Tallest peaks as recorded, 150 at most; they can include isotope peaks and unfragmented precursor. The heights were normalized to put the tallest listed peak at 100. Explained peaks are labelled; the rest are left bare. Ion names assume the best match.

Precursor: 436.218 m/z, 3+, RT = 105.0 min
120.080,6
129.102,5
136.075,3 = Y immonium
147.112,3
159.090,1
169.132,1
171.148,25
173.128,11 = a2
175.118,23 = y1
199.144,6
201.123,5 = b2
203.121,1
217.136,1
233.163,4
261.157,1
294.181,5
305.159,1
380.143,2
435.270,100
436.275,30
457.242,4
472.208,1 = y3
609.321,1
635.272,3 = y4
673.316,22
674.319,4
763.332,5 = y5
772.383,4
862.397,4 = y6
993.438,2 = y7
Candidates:
1) LSIMVQYHC[+57.0215]R, 0.99
Explained intensity: 20%; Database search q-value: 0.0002; Protein match: Ribosomal RNA small subunit methyltransferase A (rsmA, Q88QT6); Species: Pseudomonas putida

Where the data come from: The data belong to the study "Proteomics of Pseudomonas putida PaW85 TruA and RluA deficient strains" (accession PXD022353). The sample under study is from Pseudomonas putida KT2440. Recorded for this sample: strain: PaW85 (KT2440 isogenic); material: whole cells; genotype: wild type; medium: M9 glucose + casamino acids; time: mid-log phase. Digestion protease: trypsin. The experiment used LTQ Orbitrap XL as its mass spectrometer.